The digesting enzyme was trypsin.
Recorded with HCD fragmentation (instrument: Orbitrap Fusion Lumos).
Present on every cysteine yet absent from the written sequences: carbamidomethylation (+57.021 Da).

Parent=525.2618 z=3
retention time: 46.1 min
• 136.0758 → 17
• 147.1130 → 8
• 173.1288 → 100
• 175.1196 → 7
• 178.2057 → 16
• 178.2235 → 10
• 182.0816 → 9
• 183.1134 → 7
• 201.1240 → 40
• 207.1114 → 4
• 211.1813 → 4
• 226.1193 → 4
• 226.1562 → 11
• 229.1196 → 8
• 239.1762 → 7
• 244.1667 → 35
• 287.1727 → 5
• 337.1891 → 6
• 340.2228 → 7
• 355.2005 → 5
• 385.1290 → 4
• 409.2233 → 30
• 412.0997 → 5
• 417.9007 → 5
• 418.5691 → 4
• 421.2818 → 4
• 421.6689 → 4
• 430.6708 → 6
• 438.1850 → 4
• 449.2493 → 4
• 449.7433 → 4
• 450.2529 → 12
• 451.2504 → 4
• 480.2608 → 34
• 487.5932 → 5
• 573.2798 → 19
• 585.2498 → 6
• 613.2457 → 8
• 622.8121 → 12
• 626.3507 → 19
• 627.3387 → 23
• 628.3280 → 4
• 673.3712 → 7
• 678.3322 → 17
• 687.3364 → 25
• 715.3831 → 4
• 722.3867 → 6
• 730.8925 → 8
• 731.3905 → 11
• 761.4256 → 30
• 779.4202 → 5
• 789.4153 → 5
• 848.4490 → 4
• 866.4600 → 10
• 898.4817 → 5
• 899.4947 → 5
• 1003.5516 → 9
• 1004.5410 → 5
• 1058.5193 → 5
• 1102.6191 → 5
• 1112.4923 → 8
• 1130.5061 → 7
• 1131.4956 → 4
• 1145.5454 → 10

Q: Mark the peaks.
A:
136.08 imm Y
147.11 y(1)
173.13 a(2)
183.11 b(2)-H2O
201.12 b(2)
226.16 y(2)-H2O
229.12 internal VE
244.17 y(2)
340.22 y(3)-NH3
385.13 internal SCH
449.74 y(8)^2
573.28 y(10)^2
622.81 y(11)^2
678.33 y(12)-H2O^2
687.34 y(12)^2
761.43 y(7)
898.48 y(8)
1058.52 y(9)
1112.49 b(10)-H2O
1130.51 b(10)
1145.55 y(10)

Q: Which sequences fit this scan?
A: TVEVSCHPGYSLPK [near certain, 99%]

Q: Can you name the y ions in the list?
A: y1, y2, y7, y8, y9, y10, y11 and y12.

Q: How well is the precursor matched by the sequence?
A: The error is +1.9 ppm relative to the theoretical m/z of 525.2608.